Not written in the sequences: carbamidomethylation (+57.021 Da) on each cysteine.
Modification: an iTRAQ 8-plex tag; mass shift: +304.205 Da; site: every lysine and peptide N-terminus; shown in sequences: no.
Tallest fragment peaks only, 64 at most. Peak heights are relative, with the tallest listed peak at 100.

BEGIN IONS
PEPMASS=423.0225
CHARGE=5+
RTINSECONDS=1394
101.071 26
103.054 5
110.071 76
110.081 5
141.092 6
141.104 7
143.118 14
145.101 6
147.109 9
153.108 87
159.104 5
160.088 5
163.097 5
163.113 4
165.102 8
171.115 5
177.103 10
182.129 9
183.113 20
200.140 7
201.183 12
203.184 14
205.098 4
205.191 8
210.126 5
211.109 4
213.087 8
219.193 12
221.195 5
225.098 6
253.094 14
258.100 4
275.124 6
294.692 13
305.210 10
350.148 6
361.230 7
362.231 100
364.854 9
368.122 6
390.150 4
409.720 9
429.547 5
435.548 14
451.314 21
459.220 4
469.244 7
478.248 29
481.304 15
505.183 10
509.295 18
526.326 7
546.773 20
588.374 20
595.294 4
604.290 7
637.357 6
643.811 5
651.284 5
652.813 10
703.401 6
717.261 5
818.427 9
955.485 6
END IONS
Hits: {"GFQVAPDHHN[Deamidated]DHK": 0.99}
Modified residues: deamidation on N10
Calculated monoisotopic mass: 2110.0806 Da
Matched intensity: 59%
Bond coverage: 12 of 12
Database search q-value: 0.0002
Neutral mass: 2110.076 Da
Order not fixed by the main ion series: none
Assignments: y1 +K (451.314), y2 +H (588.374), y2++ (294.692), y3 +D (703.401), y4 +N[Deamidated] (818.427), y4++ (409.720), y5 +H (955.485), y5++ (478.248), y6++ +H (546.773), y6+++ (364.854), y7++ +D (604.290), y8++ +P (652.813), y8+++ (435.548), y9+++ +A (459.220), b1 +G (362.231), b2 +F (509.295), b3 +Q (637.357), y5-H2O++ (469.244), y7-H2O++ (595.294), y8-H2O++ (643.811), a2 (481.304), PD internal (213.087), DH-CO internal (225.098), DH internal (253.094), HH internal (275.124), DHH internal (390.150), immonium Q (101.071), immonium H (110.071), whole tag (305.210)

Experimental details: The sample was taken from Capra hircus. The proteins had been digested by trypsin. Data acquired on Q Exactive HF.